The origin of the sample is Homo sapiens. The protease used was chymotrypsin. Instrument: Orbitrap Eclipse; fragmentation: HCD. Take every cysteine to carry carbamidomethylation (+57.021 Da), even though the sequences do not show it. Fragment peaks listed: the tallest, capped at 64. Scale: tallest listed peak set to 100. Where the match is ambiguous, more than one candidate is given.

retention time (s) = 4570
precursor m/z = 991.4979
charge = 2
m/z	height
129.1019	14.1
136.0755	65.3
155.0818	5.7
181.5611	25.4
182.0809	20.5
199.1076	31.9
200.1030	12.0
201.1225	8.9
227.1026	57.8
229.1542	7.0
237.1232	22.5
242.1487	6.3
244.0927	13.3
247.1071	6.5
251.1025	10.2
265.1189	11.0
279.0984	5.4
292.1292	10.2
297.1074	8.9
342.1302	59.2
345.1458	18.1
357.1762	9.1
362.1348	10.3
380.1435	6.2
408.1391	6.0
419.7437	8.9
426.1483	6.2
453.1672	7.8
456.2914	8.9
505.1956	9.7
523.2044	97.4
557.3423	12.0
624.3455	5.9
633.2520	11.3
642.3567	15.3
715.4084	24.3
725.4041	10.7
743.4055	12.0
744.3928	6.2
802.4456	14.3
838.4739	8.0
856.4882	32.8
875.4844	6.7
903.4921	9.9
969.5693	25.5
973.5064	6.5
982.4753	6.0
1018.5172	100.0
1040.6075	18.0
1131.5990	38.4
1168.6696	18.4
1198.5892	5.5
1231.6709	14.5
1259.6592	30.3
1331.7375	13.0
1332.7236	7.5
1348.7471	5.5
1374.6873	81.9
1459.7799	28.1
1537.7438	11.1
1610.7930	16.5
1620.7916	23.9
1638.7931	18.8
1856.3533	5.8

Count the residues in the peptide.
Peptide length = 18 residues.

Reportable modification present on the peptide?
None to report.

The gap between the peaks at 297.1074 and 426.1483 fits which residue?
The gap equals 129.0409 and corresponds to glutamate (E), which has a residue mass of 129.0426.

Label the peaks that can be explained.
182.0809 [y(1)] | 297.1074 [y(2)] | 426.1483 [y(3)] | 523.2044 [y(4)] | 642.3567 [b(7)] | 743.4055 [b(8)] | 856.4882 [b(9)] | 969.5693 [b(10)] | 1040.6075 [b(11)] | 1168.6696 [b(12)] | 1331.7375 [b(13)] | 1459.7799 [b(14)] | 279.0984 [y(2)-H2O] | 408.1391 [y(3)-H2O] | 505.1956 [y(4)-H2O] | 633.2520 [y(5)-H2O] | 624.3455 [b(7)-H2O] | 725.4041 [b(8)-H2O] | 838.4739 [b(9)-H2O] | 419.7437 [b(9)-H2O 2+] | 715.4084 [a(8)] | 342.1302 [PED internal] | 136.0755 [Imm-Y]

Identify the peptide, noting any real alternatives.
KGAGQTVTIIAQYQPEDY
Confidence: 99%
Also possible: none found